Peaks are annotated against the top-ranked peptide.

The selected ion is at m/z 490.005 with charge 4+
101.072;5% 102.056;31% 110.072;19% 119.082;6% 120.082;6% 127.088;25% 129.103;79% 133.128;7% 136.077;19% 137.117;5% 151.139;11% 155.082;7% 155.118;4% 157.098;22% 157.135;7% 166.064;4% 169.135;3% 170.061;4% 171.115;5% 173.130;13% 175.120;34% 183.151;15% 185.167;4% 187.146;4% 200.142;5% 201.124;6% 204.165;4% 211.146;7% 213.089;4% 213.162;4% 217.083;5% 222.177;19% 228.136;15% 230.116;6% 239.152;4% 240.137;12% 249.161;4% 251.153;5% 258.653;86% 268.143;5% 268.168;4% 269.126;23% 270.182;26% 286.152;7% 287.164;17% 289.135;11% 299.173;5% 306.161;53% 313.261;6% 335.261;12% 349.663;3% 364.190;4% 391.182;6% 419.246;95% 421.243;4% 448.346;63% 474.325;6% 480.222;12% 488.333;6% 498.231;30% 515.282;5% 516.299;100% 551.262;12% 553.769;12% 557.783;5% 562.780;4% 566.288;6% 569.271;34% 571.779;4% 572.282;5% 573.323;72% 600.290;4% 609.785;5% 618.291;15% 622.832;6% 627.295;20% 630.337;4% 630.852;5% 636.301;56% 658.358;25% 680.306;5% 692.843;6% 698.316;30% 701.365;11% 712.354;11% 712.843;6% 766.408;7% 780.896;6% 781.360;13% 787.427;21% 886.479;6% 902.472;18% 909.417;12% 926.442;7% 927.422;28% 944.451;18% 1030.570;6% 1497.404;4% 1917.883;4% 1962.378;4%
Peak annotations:
m/z 175.120: y1+
m/z 306.161: y2+
m/z 419.246: y3+
m/z 516.299: y4+
m/z 258.653: y4++
m/z 573.323: y5+
m/z 287.164: y5++
m/z 1030.570: y9+
m/z 286.152: b2+
m/z 498.231: b4+
m/z 569.271: b5+
m/z 698.316: b6+
m/z 349.663: b6++
m/z 927.422: b8+
m/z 571.779: b10++
m/z 636.301: b11++
m/z 692.843: b12++
m/z 289.135: y2-NH3+
m/z 268.143: b2-H2O+
m/z 269.126: b2-NH3+
m/z 480.222: b4-H2O+
m/z 551.262: b5-H2O+
m/z 680.306: b6-H2O+
m/z 781.360: b7-H2O+
m/z 391.182: b7-H2O++
m/z 909.417: b8-H2O+
m/z 562.780: b10-H2O++
m/z 627.295: b11-H2O++
m/z 712.354: b13-H2O++
m/z 712.843: b13-NH3++
m/z 102.056: a1+
m/z 127.088: internal GP-CO
m/z 155.082: internal GP
m/z 171.115: internal LG
m/z 183.151: internal PL-CO
m/z 211.146: internal PL
m/z 213.089: internal PD
m/z 217.083: internal SE
m/z 230.116: internal TQ
m/z 268.168: internal LGP
m/z 101.072: imm(Q)
m/z 572.282: b10++ M+1
Shortlist: {"ERPDAETQKSELGPLMR": "confident, 99%"}
Modified residues: none; Elemental formula: C81H137N25O29S; Backbone bonds with an ion: 12 of 16; Protein: Ubiquitin carboxyl-terminal hydrolase 4 (USP4, Q13107); Residues: 9-25; Protein's organism: Homo sapiens; Precursor neutral mass: 1955.991 Da

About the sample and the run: The sample was obtained from Homo sapiens. Recorded for this sample: extract: whole proteome; method: triplex SILAC (light/medium/heavy), basic reversed-phase fractionation, Q Exactive; silac mix: light DMSO, medium lenalidomide 1 uM, heavy lenalidomide 10 uM; fraction: 17. Digestion of the proteins employed trypsin. How were the ions fragmented? By HCD.